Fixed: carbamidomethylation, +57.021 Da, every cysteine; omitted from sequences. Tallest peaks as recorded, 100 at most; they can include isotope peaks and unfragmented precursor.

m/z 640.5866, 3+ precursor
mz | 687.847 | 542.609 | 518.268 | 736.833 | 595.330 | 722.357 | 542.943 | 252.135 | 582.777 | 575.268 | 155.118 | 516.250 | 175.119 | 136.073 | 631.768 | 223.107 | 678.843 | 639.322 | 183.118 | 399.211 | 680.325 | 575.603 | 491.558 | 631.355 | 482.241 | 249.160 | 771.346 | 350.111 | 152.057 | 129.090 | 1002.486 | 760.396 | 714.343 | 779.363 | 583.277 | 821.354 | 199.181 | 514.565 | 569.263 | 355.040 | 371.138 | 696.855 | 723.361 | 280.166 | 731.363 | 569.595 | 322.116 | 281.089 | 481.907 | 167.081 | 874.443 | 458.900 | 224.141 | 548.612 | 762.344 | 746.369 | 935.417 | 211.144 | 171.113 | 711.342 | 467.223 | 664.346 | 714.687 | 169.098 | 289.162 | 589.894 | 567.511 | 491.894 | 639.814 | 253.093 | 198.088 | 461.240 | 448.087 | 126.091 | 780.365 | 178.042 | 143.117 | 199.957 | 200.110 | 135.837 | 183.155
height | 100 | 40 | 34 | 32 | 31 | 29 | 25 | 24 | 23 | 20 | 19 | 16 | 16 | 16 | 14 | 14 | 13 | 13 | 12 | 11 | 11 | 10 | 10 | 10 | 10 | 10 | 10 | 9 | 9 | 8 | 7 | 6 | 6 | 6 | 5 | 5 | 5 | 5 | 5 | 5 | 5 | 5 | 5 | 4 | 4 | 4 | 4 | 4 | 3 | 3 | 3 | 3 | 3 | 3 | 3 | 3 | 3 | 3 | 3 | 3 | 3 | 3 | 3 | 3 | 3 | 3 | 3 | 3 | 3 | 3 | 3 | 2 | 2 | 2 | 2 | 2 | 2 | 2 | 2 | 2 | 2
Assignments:
| m/z | ion |
|---|---|
| 175.119 | y1 |
| 399.211 | y3 |
| 200.110 | y3^2 |
| 595.330 | y5 |
| 631.768 | y11^2 |
| 736.833 | y13^2 |
| 491.558 | y13^3 |
| 281.089 | b2 |
| 448.087 | b3 |
| 289.162 | y5-H2O^2 |
| 664.346 | y6-H3PO4 |
| 582.777 | y11-H3PO4^2 |
| 687.847 | y13-H3PO4^2 |
| 771.346 | y14-H3PO4^2 |
| 350.111 | b3-H3PO4 |
| 253.093 | a2 |
| 491.894 | y13^3 13C |
| 583.277 | y11-H3PO4^2 13C |
Potential peptides:
- S[+79.9663]LS[+79.9663]PLGGRDDS[+79.9663]PVSHR | 85%
- none of these | 15%
Modifications: phosphorylation on S1, phosphorylation on S3 and phosphorylation on S11
Molecular formula: C69H117N24O34P3
Calculated monoisotopic mass: 1918.7377 Da
Precursor mass error: +0.1 ppm
Explained intensity: 36%
Backbone bonds with an ion: 6 of 15
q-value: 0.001
Protein: Cyclin-dependent kinase 13 (CDK13, Q14004)
Location: 315-330
Measured neutral mass: 1918.738 Da

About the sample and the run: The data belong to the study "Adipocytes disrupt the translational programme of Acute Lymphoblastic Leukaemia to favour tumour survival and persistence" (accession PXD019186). Organism(s): Homo sapiens. Conditions of this sample: strain: Nalm-6; material: leukaemia cells isolated from co-culture; health: acute lymphoblastic leukaemia; medium: RPMI 1640 with 10% FBS; extract: phosphopeptides (TiO2 enrichment). Digested with trypsin. Instrument of acquisition: Q Exactive.